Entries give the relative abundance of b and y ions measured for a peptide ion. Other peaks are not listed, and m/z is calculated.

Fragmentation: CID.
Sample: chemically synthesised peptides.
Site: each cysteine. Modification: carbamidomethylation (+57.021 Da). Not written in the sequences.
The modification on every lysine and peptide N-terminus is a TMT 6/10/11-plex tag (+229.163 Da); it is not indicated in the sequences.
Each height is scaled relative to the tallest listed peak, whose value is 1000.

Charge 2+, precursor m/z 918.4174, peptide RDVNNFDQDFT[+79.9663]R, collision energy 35
1090.548 = 1000 b7+
861.314 = 650 y6+
1333.633 = 370 b9+
618.228 = 190 y4+
1335.536 = 110 y10+
501.298 = 90 b2+
503.201 = 90 y3+
828.453 = 70 b5+
746.287 = 50 y5+
1236.468 = 50 y9+
386.271 = 40 b1+
600.367 = 40 b3+
667.320 = 40 b9++
668.272 = 40 y10++
975.521 = 40 b6+
1218.606 = 40 b8+
714.410 = 30 b4+
831.362 = 30 b11++
1450.563 = 30 y11+
431.161 = 20 y6++
488.264 = 20 b6++
504.695 = 20 y7++
725.785 = 20 y11++
1008.382 = 20 y7+
1122.425 = 20 y8+
1480.702 = 20 b10+
1661.716 = 20 b11+
561.716 = 10 y8++

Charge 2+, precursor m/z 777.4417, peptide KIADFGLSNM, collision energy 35
702.916 = 1000 b9++
602.379 = 330 b7++
645.895 = 240 b8++
545.837 = 220 b6++
886.576 = 220 b4+
1203.750 = 80 b7+
668.307 = 70 y6+
517.326 = 60 b5++
587.428 = 60 b1+
700.512 = 50 b2+
1033.645 = 50 b5+
1090.666 = 40 b6+
351.133 = 30 y3+
1290.782 = 30 b8+
771.549 = 10 b3+

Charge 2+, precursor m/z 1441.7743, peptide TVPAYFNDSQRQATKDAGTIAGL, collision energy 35
1141.103 = 1000 b16++
1137.578 = 333 b8+
1745.971 = 267 y15+
1246.720 = 200 y11+
1083.589 = 156 b15++
1176.621 = 156 b17++
1227.135 = 156 y21++
1312.198 = 156 b20++
1347.716 = 156 b21++
873.489 = 111 y15++
1255.656 = 111 b19++
1376.227 = 111 b22++
430.286 = 67 b2+
761.440 = 67 b5+
1224.610 = 44 b9+
1276.669 = 44 y22++
1374.779 = 44 y12+
1808.913 = 44 b14+
1975.041 = 44 y17+
988.024 = 22 y17++
1061.558 = 22 y18++
1074.636 = 22 y9+
1143.090 = 22 y19++
1175.683 = 22 y10+
1178.608 = 22 y20++
1508.770 = 22 b11+
1530.880 = 22 y13+
1707.865 = 22 b13+

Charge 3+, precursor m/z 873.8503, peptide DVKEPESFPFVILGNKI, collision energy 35
695.885 = 1000 b8++
924.021 = 980 b12++
817.945 = 960 b10++
660.424 = 790 y4+
980.563 = 550 b13++
773.508 = 540 y5+
1229.782 = 460 y9+
886.592 = 410 y6+
578.834 = 320 b6++
622.350 = 230 b7++
744.411 = 220 b9++
465.787 = 140 b4++
985.661 = 140 y7+
1390.762 = 140 b8+
603.403 = 110 y3+
930.566 = 110 b4+
345.197 = 90 b1+
1009.074 = 90 b14++
1132.729 = 80 y8+
489.360 = 60 y2+
615.395 = 60 y9++
1138.177 = 60 y16++
1243.693 = 60 b7+
1376.850 = 50 y10+
1463.882 = 50 y11+
1066.096 = 40 b15++
514.313 = 30 b5++
688.929 = 30 y10++
801.523 = 30 b3+
910.014 = 30 y14++
1088.643 = 30 y15++
1156.661 = 30 b6+
1689.978 = 30 y13+
444.266 = 20 b2+
845.492 = 20 y13++
401.265 = 10 b3++
796.966 = 10 y12++
1733.951 = 10 b11+

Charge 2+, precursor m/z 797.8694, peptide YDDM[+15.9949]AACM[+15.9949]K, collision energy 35
623.287 = 1000 b3+
508.260 = 481 b2+
972.451 = 370 y6+
1087.478 = 222 y7+
376.276 = 74 y1+
393.234 = 74 b1+
683.342 = 74 y3+
754.379 = 74 y4+
770.323 = 74 b4+
912.397 = 74 b6+
1202.505 = 74 y8+
825.416 = 37 y5+
841.360 = 37 b5+
1072.428 = 37 b7+

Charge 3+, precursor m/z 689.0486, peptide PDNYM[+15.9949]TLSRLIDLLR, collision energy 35
832.929 = 1000 b12++
401.287 = 556 y3+
442.250 = 167 b2+
946.013 = 167 b14++
662.332 = 111 b9++
812.448 = 111 y13++
889.471 = 111 b13++

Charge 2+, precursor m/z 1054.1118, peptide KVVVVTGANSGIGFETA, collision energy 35
959.064 = 1000 b15++
735.956 = 690 b11++
792.498 = 690 b12++
821.009 = 680 b13++
1009.588 = 550 b16++
894.543 = 470 b14++
983.702 = 440 b5+
884.633 = 310 b4+
785.565 = 210 b3+
1212.808 = 200 b8+
1084.749 = 180 b6+
707.445 = 170 b10++
1326.851 = 160 b9+
895.416 = 140 y9+
606.908 = 120 b8++
686.497 = 110 b2+
1413.883 = 110 b10+
1583.989 = 110 b12+
587.428 = 100 b1+
663.929 = 100 b9++
1023.474 = 100 y11+
1470.904 = 80 b11+
1141.771 = 70 b7+
1124.522 = 60 y12+
781.373 = 50 y8+
694.341 = 40 y7+
1223.590 = 40 y13+
1641.010 = 30 b13+
637.319 = 20 y6+
966.453 = 20 y10+
524.235 = 10 y5+
1322.659 = 10 y14+

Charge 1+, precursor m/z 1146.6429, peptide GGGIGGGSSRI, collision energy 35
1015.548 = 1000 b10+
772.415 = 200 b8+
514.319 = 190 b4+
859.447 = 180 b9+
685.383 = 120 b7+
571.340 = 110 b5+
628.362 = 110 b6+
401.235 = 80 b3+
860.458 = 80 y10+
633.331 = 70 y7+
746.416 = 50 y8+
803.437 = 50 y9+
576.310 = 40 y6+
519.289 = 20 y5+
344.213 = 10 b2+
375.235 = 10 y3+